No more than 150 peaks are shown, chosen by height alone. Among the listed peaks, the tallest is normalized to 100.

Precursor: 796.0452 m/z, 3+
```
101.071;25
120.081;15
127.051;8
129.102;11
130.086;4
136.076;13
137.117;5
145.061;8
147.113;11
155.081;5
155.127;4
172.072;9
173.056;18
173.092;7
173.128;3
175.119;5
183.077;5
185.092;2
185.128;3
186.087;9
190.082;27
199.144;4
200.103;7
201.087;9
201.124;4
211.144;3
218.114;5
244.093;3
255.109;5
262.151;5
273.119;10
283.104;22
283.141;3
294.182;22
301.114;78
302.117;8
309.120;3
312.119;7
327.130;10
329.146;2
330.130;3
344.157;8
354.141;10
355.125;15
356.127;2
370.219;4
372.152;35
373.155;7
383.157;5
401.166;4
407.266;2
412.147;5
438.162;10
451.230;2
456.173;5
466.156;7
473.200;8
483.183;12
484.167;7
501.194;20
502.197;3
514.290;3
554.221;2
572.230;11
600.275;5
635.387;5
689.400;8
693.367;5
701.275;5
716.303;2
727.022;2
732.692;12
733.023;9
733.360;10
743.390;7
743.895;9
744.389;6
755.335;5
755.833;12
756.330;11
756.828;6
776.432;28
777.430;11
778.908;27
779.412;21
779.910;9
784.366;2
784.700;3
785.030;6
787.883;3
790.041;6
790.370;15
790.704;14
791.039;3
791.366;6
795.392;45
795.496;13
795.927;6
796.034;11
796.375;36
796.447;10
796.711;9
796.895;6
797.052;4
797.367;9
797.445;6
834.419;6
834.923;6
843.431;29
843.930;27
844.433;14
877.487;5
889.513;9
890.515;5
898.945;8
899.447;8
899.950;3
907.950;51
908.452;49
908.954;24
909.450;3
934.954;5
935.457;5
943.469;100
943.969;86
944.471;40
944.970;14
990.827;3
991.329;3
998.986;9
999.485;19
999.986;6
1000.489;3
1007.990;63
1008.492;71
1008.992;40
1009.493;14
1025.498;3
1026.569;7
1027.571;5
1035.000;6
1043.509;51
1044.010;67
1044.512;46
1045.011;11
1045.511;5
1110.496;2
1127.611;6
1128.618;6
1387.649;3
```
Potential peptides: {"N(deam)GQAEAEEATEQTHISPNAIFK": "98%"}
Modifications: deamidation on N1
Theoretical neutral mass: 2385.1084 Da
Mass error: +2.2 ppm
Bonds covered: 16 of 21
Species: Homo sapiens
Measured neutral mass: 2385.114 Da
Order not fixed by the main ion series: N1-G2, T10-Q12, P17-A19
Ion assignments: {"147.113": "y1", "294.182": "y2", "407.266": "y3", "689.400": "y6", "776.432": "y7", "889.513": "y8", "1026.569": "y9", "1127.611": "y10", "743.390": "y13++", "778.908": "y14++", "843.431": "y15++", "907.950": "y16++", "943.469": "y17++", "1007.990": "y18++", "1043.509": "y19++", "173.056": "b2", "301.114": "b3", "372.152": "b4", "501.194": "b5", "572.230": "b6", "701.275": "b7", "129.102": "y1-H2O", "130.086": "y1-NH3", "834.419": "y15-H2O++", "898.945": "y16-H2O++", "934.954": "y17-NH3++", "998.986": "y18-H2O++", "999.485": "y18-NH3++", "1035.000": "y19-NH3++", "283.104": "b3-H2O", "354.141": "b4-H2O", "355.125": "b4-NH3", "483.183": "b5-H2O", "484.167": "b5-NH3", "554.221": "b6-H2O", "145.061": "a2", "273.119": "a3", "344.157": "a4", "473.200": "a5", "790.041": "p-H2O+++", "790.370": "p-NH3+++", "155.081": "internal-AT-H2O", "173.092": "internal-AT", "173.128": "internal-IS-CO", "183.077": "internal-AE-H2O", "185.092": "internal-SP", "185.128": "internal-AI", "186.087": "internal-GQ", "200.103": "internal-QA", "201.087": "internal-AE", "201.124": "internal-IS", "283.141": "internal-PNA", "312.119": "internal-EAE-H2O", "329.146": "internal-QAE", "330.130": "internal-EAE", "401.166": "internal-AEAE", "101.071": "Imm-Q", "120.081": "Imm-F", "302.117": "b3 isotope", "356.127": "b4-NH3 isotope", "373.155": "b4 isotope", "502.197": "b5 isotope", "743.895": "y13++ isotope", "777.430": "y7 isotope", "779.412": "y14++ isotope", "779.910": "y14++ 2nd isotope", "790.704": "p-NH3+++ isotope", "791.039": "p-NH3+++ 2nd isotope", "834.923": "y15-H2O++ isotope", "843.930": "y15++ isotope", "844.433": "y15++ 2nd isotope", "890.515": "y8 isotope", "899.447": "y16-H2O++ isotope", "899.950": "y16-H2O++ 2nd isotope", "908.452": "y16++ isotope", "908.954": "y16++ 2nd isotope", "909.450": "y16++ 3rd isotope", "935.457": "y17-NH3++ isotope", "943.969": "y17++ isotope", "944.471": "y17++ 2nd isotope", "944.970": "y17++ 3rd isotope", "999.986": "y18-NH3++ isotope", "1000.489": "y18-NH3++ 2nd isotope", "1008.492": "y18++ isotope", "1008.992": "y18++ 2nd isotope", "1009.493": "y18++ 3rd isotope", "1027.571": "y9 isotope", "1044.010": "y19++ isotope", "1044.512": "y19++ 2nd isotope", "1045.011": "y19++ 3rd isotope", "1128.618": "y10 isotope"}

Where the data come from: Sampled organism(s): Homo sapiens. The sample: material: cells; strain: 143B.TK- and its rho0 derivative (mixed); method: SILAC labelling, Q Exactive; silac mix: rho0 cells versus parental 143B.TK- cells. Proteolytic enzyme: trypsin. Which fragmentation method? HCD.